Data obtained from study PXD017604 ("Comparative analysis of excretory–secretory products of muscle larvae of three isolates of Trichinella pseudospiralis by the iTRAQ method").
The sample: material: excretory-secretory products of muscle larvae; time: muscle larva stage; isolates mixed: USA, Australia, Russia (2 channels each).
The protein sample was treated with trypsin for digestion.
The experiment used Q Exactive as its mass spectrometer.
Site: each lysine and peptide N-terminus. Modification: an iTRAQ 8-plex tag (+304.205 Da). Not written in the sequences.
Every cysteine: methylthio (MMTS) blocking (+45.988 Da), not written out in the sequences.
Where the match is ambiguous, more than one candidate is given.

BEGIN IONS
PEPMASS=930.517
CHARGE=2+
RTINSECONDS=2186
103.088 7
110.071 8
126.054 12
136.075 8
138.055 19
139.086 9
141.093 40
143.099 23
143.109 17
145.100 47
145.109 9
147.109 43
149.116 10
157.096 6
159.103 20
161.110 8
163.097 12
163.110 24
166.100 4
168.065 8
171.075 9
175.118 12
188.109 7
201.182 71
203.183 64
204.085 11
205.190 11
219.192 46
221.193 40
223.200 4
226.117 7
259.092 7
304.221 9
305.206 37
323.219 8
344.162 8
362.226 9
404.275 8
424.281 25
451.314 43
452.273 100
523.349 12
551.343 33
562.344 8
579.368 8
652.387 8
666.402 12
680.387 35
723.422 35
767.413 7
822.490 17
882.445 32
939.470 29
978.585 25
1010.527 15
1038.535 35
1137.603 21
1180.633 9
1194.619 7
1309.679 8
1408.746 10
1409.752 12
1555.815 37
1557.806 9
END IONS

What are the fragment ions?
451.31 y1 +K, 579.37 y2 +Q, 666.40 y3 +S, 723.42 y4 +G, 822.49 y5 +V, 978.59 y7 +GV, 1180.63 y9 +SD, 1309.68 y10 +E, 1408.75 y11 +V, 452.27 b1 +F, 551.34 b2 +V, 680.39 b3 +E, 767.41 b4 +S, 882.45 b5 +D, 939.47 b6 +G, 1038.54 b7 +V, 1137.60 b8 +V, 1194.62 b9 +G, 562.34 y2-NH3, 424.28 a1, 523.35 a2, 652.39 a3, 157.10 int. GV, 1409.75 y11 iso1

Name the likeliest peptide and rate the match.
FVESDGVVGSQK, very high

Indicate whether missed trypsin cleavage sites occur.
There are none.

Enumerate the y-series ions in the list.
y1, y2, y3, y4, y5, y7, y9, y10 and y11.

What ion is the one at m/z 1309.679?
Peak m/z 1309.679 -> y10: the last 10 residues (ESDGVVGSQK), charge 1+.